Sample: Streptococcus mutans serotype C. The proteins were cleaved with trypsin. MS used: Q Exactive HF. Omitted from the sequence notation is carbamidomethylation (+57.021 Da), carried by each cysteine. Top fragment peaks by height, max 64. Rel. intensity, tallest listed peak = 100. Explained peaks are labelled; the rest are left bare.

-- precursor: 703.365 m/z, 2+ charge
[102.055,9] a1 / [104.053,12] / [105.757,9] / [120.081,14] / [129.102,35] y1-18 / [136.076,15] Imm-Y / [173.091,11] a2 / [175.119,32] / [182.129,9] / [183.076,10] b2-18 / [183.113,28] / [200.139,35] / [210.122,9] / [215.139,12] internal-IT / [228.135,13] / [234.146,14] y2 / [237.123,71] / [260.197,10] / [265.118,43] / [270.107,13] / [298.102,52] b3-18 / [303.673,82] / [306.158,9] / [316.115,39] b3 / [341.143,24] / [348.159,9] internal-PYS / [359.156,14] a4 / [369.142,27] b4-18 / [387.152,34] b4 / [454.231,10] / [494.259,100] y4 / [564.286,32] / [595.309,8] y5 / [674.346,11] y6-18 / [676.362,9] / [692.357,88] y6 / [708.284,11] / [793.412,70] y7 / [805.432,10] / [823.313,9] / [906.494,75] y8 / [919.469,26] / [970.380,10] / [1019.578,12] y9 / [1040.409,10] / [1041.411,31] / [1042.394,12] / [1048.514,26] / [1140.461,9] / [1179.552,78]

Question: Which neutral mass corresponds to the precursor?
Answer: Result 1404.715 Da; calc: (m/z − 1.00728) × 2.

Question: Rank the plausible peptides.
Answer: EADAIITPTPYSK
Probability: 0.99

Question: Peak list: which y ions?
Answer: y2, y4, y5, y6, y7, y8 and y9.

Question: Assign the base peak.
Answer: m/z 494.259: y4, the last 4 residues (PYSK), charge 1+.

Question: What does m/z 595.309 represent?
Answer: m/z 595.309 is due to y5, that is, the last 5 residues (TPYSK), charge 1+.